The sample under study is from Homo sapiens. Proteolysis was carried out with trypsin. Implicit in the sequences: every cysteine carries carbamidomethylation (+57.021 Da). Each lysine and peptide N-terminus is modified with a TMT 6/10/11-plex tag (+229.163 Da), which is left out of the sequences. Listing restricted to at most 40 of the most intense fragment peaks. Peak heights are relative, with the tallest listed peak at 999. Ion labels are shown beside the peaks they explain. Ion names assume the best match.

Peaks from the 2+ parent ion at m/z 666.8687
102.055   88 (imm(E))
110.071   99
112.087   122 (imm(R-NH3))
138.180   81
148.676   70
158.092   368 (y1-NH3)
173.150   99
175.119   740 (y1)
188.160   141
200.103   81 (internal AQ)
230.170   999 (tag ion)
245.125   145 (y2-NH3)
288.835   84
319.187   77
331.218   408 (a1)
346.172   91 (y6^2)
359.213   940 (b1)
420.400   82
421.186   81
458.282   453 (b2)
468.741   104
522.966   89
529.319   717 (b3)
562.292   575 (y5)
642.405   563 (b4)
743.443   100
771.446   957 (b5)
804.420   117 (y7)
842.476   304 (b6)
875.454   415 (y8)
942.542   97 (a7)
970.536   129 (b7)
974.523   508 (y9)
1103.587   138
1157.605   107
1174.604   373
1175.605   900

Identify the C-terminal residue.
Arginine, symbol R.

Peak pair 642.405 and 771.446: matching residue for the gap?
Gap of 129.041 observed, consistent with residue mass 129.043 for glutamate (E).

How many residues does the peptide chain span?
Residues: 10.

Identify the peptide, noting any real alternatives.
EVALEAQTSR
Est. probability: 0.99

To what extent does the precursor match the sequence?
Calc. m/z 666.8697, error -1.5 ppm.